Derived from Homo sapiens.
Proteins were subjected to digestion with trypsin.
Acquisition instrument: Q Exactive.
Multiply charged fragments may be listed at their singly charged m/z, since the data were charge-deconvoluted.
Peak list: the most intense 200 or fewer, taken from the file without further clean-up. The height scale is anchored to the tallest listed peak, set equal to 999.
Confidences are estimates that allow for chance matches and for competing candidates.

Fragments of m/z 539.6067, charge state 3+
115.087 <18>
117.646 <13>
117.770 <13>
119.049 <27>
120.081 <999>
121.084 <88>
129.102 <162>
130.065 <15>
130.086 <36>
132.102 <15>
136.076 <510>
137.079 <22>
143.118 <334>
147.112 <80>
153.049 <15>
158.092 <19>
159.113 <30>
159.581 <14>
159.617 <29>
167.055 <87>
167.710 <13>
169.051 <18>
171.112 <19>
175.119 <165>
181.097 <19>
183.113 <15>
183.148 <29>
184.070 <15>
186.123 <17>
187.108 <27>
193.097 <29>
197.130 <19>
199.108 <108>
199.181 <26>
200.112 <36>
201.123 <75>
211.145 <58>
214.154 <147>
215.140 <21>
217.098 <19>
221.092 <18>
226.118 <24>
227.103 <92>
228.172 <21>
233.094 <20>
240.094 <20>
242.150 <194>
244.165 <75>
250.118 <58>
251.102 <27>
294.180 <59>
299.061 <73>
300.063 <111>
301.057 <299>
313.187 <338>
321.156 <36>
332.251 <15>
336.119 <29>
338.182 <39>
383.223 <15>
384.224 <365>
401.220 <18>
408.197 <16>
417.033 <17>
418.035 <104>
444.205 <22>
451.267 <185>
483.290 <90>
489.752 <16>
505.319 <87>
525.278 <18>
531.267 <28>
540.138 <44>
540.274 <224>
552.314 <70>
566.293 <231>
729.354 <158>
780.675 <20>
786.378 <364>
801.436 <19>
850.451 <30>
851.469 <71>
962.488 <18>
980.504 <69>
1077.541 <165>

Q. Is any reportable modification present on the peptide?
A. Yes. To be listed: carbamidomethylation on the N-terminus.

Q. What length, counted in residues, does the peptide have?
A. Peptide length = 14 residues.

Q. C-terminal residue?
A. Arginine [R].

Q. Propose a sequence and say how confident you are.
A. (cam)-LAAAVSNFGYDLYR
Estimated probability: 0.90

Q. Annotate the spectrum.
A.
ion	m/z
immonium F	120.081
immonium F 13C	121.084
immonium Y	136.076
immonium Y 13C	137.079
a1	143.118
y1-NH3	158.092
internal VS-CO	159.113
b1	171.112
y1	175.119
internal VS	187.108
internal GY-CO	193.097
a2	214.154
internal GY	221.092
b2	242.150
b3	313.187
y2-NH3	321.156
internal GYD	336.119
y2	338.182
b4	384.224
y3	451.267
b5	483.290
b6-H2O	552.314
y4	566.293
y5	729.354
y6	786.378